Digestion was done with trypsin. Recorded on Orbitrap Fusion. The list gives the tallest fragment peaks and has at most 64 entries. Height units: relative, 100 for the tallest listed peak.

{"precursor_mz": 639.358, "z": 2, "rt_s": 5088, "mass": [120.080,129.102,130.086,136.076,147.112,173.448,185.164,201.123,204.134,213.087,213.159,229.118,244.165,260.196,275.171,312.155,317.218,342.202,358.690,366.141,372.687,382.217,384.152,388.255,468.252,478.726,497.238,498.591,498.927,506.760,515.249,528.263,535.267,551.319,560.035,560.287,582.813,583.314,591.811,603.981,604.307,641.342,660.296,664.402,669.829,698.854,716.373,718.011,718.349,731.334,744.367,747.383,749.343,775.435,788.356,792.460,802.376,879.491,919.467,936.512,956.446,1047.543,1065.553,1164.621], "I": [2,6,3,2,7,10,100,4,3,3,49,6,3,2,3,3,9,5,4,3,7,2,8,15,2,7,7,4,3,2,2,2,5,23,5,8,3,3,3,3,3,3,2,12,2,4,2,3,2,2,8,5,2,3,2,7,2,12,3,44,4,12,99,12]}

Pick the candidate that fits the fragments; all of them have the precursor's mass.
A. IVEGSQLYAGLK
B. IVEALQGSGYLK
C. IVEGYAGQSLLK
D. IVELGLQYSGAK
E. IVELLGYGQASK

Final answer: A, IVEGSQLYAGLK. b and y ions that find a matching peak: 14 for A, 8 for B, 9 for C, 8 for D and 7 for E.

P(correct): 99%
Labelled peaks:
| m/z | ion |
|---|---|
| 129.102 | y1-H2O |
| 130.086 | y1-NH3 |
| 136.076 | immonium Y |
| 147.112 | y1 |
| 185.164 | a2 |
| 201.123 | internal VE-CO |
| 213.159 | b2 |
| 229.118 | internal VE |
| 260.196 | y2 |
| 317.218 | y3 |
| 342.202 | b3 |
| 388.255 | y4 |
| 551.319 | y5 |
| 582.813 | y11++ |
| 583.314 | y11++ 13C |
| 664.402 | y6 |
| 775.435 | y7-NH3 |
| 792.460 | y7 |
| 879.491 | y8 |
| 936.512 | y9 |
| 1047.543 | y10-H2O |
| 1065.553 | y10 |
| 1164.621 | y11 |